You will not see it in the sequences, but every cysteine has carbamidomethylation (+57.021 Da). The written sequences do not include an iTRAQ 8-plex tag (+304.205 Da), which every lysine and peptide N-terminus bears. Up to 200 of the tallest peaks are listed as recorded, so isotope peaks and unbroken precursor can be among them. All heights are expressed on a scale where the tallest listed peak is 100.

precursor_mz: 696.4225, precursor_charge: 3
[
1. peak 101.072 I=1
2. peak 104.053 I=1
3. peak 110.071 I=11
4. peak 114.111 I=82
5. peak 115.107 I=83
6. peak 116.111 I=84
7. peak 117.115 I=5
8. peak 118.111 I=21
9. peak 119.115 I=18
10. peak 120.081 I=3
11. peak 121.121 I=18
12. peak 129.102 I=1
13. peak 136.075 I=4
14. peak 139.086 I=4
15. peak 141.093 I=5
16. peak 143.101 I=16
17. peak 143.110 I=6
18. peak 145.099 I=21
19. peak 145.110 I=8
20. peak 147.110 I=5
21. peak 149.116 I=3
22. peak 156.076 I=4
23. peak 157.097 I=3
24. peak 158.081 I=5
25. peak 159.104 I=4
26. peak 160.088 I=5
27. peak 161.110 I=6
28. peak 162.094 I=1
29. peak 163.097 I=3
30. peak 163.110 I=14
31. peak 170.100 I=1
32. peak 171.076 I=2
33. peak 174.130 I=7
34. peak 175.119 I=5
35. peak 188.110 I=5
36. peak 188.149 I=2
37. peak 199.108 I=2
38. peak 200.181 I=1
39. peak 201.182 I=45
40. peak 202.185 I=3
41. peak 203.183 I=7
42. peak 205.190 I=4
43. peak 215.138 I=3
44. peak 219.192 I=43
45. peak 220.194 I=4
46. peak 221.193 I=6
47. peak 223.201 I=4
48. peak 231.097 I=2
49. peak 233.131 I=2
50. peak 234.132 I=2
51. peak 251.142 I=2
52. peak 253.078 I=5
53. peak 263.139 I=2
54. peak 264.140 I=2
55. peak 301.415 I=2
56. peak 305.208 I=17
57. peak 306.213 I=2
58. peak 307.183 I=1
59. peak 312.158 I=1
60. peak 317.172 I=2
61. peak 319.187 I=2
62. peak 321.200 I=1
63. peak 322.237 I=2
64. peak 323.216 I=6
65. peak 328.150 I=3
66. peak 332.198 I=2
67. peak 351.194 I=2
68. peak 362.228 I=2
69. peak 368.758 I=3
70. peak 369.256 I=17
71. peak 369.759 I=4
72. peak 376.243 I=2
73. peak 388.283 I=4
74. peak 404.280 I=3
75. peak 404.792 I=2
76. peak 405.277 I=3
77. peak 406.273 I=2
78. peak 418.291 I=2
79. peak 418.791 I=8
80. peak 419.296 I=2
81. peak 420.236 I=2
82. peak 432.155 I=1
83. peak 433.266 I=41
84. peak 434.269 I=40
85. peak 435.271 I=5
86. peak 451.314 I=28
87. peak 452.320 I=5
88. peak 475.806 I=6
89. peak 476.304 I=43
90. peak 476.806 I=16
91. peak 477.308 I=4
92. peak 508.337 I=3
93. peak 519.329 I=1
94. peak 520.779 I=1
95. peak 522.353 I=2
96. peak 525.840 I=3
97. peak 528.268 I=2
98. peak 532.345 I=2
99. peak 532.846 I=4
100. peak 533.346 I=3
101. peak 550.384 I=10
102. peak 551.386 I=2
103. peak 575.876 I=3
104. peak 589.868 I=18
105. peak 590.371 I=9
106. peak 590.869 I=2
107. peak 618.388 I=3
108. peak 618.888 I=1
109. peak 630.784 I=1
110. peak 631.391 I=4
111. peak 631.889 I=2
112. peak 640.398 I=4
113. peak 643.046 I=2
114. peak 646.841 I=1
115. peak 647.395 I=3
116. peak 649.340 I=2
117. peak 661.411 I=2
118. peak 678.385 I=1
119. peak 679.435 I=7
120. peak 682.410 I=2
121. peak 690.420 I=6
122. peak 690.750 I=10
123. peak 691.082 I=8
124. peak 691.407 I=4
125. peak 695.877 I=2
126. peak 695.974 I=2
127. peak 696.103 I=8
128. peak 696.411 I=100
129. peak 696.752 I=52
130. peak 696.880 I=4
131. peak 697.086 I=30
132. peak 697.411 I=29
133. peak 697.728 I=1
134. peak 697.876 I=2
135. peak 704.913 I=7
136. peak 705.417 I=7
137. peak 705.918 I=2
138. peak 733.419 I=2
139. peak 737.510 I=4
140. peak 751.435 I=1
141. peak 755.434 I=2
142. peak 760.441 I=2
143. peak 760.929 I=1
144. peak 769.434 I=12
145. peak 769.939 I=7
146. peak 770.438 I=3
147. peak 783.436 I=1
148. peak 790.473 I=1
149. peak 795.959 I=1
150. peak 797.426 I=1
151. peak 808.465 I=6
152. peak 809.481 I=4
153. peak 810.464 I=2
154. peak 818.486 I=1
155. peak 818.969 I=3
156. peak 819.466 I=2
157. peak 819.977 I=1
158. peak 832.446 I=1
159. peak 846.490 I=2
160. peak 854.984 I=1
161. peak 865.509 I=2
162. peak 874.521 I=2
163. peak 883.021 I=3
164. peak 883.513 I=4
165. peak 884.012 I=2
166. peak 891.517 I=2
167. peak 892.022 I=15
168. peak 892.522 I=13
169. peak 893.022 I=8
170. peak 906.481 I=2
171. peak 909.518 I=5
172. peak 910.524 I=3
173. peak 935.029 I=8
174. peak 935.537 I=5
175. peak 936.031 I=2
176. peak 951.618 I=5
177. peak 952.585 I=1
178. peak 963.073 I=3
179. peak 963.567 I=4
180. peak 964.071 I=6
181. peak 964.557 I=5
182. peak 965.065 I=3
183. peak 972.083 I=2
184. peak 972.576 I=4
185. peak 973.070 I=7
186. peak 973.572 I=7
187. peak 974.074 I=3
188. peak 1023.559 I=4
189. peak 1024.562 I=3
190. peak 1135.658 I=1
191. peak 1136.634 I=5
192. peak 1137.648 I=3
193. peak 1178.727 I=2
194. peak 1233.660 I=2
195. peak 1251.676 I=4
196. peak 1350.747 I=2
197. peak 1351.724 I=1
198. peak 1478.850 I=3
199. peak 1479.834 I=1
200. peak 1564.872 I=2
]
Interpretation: KVDLNTEEVK (0.99)
Theoretical neutral mass: 2086.2402 Da; Share of listed intensity explained: 42%; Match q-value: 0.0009; Source protein: NHL repeat-containing protein 2 (C7M84_002332, A0A3R7PW59); Species: Penaeus vannamei; Order taken from the database: none
Identified fragments: 114.111 reporter ion, 115.107 reporter ion, 116.111 reporter ion, 117.115 reporter ion, 118.111 reporter ion, 119.115 reporter ion, 121.121 reporter ion, 369.256 b1^2, 369.759 b1^2+i, 418.791 b2^2, 419.296 b2^2+i, 451.314 y1, 452.320 y1+i, 476.304 b3^2, 476.806 b3^2+i, 477.308 b3^2+2i, 532.846 b4^2, 533.346 b4^2+i, 550.384 y2, 551.386 y2+i, 589.868 b5^2, 590.371 b5^2+i, 590.869 b5^2+2i, 631.391 b6-H2O^2, 631.889 b6-H2O^2+i, 640.398 b6^2, 661.411 y3-H2O, 679.435 y3, 690.420 p-H2O^3, 690.750 p-NH3^3, 691.082 p-NH3^3+i, 704.913 b7^2, 705.417 b7^2+i, 705.918 b7^2+2i, 737.510 b1, 760.929 b8-NH3^2, 769.434 b8^2, 769.939 b8^2+i, 770.438 b8^2+2i, 808.465 y4, 810.464 b9-NH3^2, 818.969 b9^2, 819.466 b9^2+i, 891.517 y5-H2O, 909.518 y5, 910.524 y5+i, 951.618 b3, 1023.559 y6, 1024.562 y6+i, 1136.634 y7, 1178.727 b5, 1233.660 y8-H2O, 1251.676 y8, 1350.747 y9

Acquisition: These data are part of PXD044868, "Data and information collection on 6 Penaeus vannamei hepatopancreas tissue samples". The sample was taken from Penaeus vannamei. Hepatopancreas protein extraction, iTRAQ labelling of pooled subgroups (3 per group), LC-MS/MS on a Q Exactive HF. The enzyme used for digestion was trypsin. The mass spectrometer used for acquisition was Q Exactive HF.